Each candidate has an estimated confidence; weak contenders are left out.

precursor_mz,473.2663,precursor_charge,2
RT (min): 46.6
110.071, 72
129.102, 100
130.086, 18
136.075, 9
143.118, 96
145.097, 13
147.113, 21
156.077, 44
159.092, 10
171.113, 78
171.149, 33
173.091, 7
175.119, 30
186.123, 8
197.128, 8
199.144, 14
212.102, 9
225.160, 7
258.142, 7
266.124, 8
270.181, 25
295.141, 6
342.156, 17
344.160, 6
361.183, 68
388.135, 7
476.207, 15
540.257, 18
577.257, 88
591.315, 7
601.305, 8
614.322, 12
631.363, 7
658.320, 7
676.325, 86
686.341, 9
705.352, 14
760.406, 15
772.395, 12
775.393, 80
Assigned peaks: 129.102: y1-H2O, 130.086: y1-NH3, 147.113: y1, 186.123: b2, 631.363: y5, 686.341: b6, 760.406: y6
First choice: GKEEELLK - 90%
Elemental formula: C41H72N10O15
Error: +0.2 ppm
Share of listed intensity explained: 16%
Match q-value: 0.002
Protein: Processing of 1, ribonuclease P/MRP family, (S. cerevisiae) (Pop1, Q8K205)
Location: 257-264
Protein's organism: Mus musculus
Likely interfering peptide: AVVVTDGER/2 at m/z 473.25, with 171.113: b2, 175.119: y1, 270.181: b3, 361.183: y3, 476.207: y4, 577.257: y5, 676.325: y6, 775.393: y7

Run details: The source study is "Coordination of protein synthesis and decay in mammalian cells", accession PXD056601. Sample: Mus musculus. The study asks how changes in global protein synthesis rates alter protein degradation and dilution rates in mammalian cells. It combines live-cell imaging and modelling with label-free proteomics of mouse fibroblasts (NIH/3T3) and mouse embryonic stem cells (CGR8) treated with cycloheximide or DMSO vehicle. The peptides come from proteins digested with trypsin. Acquisition: HCD on Orbitrap Exploris 480.